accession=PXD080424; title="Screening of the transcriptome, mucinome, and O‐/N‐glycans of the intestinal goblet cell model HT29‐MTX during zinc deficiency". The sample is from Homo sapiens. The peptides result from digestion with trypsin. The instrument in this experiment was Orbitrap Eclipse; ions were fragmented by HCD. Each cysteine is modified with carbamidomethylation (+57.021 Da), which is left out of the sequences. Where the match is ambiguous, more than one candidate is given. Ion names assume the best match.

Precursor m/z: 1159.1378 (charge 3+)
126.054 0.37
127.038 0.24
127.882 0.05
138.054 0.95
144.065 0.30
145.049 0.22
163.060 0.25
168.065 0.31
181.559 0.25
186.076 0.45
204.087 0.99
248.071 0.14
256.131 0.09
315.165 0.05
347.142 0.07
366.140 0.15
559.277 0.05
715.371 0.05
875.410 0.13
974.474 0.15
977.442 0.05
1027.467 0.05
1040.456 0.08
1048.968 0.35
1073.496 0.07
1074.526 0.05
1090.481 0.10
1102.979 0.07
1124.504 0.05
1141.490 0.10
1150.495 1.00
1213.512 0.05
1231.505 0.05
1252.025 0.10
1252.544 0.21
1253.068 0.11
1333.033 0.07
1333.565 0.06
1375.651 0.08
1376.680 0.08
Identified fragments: y5 at 559.277, y6 at 715.371, y7 at 875.410, y8 at 974.474, y12 at 1375.651, b2 at 248.071, b3 at 347.142, y3-18 at 315.165, HexNAc fragment oxonium at 138.054, HexNAc fragment oxonium at 144.065, HexNAc-2H2O oxonium at 168.065, HexNAc-H2O oxonium at 186.076, HexNAc oxonium at 204.087, HexHexNAc oxonium at 366.140, Y0^2 at 1048.968, Y1^2 at 1150.495, Y2^2 at 1252.025
Proposed sequence: SCVCTN[Glycan:HexNAc2Hex6]SSQVVCRPEEGK
Match confidence: good, 90%
Mods: an N-glycan of composition HexNAc2Hex6 on N6
Chemical formula: C133H223N29O72S3
Theoretical neutral mass: 3474.3842 Da
Error: +2.1 ppm
Bond coverage: 7 of 17
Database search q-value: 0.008
Protein: Mucin-2 (MUC2, Q02817)
Residues: 1210-1227
Protein's organism: Homo sapiens
Measured neutral mass: 3474.392 Da